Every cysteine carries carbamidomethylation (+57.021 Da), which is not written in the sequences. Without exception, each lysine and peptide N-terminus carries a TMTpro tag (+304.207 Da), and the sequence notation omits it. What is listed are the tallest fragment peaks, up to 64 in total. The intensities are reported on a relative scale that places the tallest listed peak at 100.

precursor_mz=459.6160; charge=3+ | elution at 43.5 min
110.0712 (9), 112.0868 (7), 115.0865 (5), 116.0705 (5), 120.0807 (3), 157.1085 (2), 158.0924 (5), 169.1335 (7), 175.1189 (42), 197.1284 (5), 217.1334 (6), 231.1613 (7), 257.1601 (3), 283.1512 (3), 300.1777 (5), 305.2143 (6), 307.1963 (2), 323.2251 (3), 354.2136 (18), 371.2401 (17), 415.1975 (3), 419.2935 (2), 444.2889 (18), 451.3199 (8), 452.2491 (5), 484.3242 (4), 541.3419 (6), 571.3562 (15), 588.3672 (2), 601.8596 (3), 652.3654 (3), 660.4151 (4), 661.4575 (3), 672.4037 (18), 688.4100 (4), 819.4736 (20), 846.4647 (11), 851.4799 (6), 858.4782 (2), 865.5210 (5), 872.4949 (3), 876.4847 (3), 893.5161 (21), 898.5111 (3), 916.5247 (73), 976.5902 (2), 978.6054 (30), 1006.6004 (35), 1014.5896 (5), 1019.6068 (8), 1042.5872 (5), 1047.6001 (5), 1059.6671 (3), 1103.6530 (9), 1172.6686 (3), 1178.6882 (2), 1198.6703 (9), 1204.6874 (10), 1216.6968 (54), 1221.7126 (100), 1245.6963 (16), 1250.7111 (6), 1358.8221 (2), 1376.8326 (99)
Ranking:
- RPFTSIPVR (0.99)
Mods: only the fixed ones; Formula: C57[13C]7H106N16[15N]2O15; Precursor mass error: +0.1 ppm; Share of listed intensity explained: 56%; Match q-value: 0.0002; Observed mass: 1375.826 Da; Residues the ladder does not order: none
Assignments: 175.12 y1, 371.24 y3, 484.32 y4, 571.36 y5, 672.40 y6, 819.47 y7, 916.52 y8, 231.16 b1^2+, 893.52 b5, 1006.60 b6, 1103.65 b7, 601.86 b8^2+, 157.11 y1-H2O, 158.09 y1-NH3, 257.16 y2-NH3, 354.21 y3-NH3, 898.51 y8-H2O, 541.34 b2-NH3, 688.41 b3-NH3, 876.48 b5-NH3, 865.52 a5, 978.61 a6, 1376.83 parent, 112.09 imm(R-NH3), 120.08 imm(F), 305.21 tag ion

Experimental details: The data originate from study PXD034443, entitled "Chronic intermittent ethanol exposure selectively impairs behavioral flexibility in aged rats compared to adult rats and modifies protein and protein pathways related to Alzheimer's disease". The sample was taken from Rattus norvegicus. Recorded for this sample: material: hippocampus; time: young adult (8 weeks old at start); tmt mix: ethanol gavage and water gavage rats; fraction: 13. The proteins had been digested by trypsin. Acquisition was done on Q Exactive HF.